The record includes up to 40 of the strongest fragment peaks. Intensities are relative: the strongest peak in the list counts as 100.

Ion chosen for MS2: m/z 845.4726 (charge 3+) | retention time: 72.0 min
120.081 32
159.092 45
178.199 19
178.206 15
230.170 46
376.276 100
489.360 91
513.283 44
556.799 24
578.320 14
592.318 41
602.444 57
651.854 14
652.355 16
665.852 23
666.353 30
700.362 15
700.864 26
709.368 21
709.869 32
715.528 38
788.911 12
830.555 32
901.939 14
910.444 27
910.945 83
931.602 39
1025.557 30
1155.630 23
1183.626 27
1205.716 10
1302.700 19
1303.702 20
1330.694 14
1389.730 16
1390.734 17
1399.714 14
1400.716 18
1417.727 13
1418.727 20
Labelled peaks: 376.276 is y1, 489.360 is y2, 602.444 is y3, 230.170 is intact tag, 159.092 is imm. W, 513.283 is b7(2+), 592.318 is b9(2+), 931.602 is y6, 715.528 is y4, 830.555 is y5, 120.081 is imm. F, 709.869 is b11(2+)+i, 666.353 is b10(2+)+i, 1025.557 is b7, 910.444 is b14(2+), 1183.626 is b9, 700.864 is b11-H2O(2+)+i, 556.799 is b8(2+), 1155.630 is a9, 665.852 is b10(2+), 709.368 is b11(2+), 1303.702 is a10+i, 1418.727 is b11+i, 1302.700 is a10, 1400.716 is b11-H2O+i, 1390.734 is a11+i, 1389.730 is a11, 700.362 is b11-H2O(2+), 901.939 is b14-NH3(2+), 1330.694 is b10, 1399.714 is b11-H2O, 1417.727 is b11
Candidate peptides:
- (tmt)-IRPEGQDSAFSWTDLLIK(tmt): confident
PTMs: a TMT 6/10/11-plex tag on the N-terminus and a TMT 6/10/11-plex tag on K18
Formula: C110[13C]8H186N26[15N]2O33
Intensity explained: 85%
Backbone bonds with an ion: 11 of 17
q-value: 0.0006
Protein match: Methionine--tRNA ligase, cytoplasmic (Mars1, Q68FL6)
Protein positions: 626-643
Species: Mus musculus
Neutral mass: 2533.396 Da
Stretches of unproven order: I1-D7

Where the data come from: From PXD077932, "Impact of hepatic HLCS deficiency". Organism: Mus musculus. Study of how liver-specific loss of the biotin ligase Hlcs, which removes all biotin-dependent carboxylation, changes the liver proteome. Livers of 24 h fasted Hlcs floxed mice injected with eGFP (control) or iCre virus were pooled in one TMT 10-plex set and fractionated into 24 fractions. The sample: run type: fraction series; material: liver; genotype: Hlcs floxed; time: 24 h fasted; tmt mix: eGFP-injected control and iCre-injected Hlcs liver knockout; fraction: 11. Cleavage enzyme: trypsin. Acquisition: HCD on Orbitrap Fusion Lumos.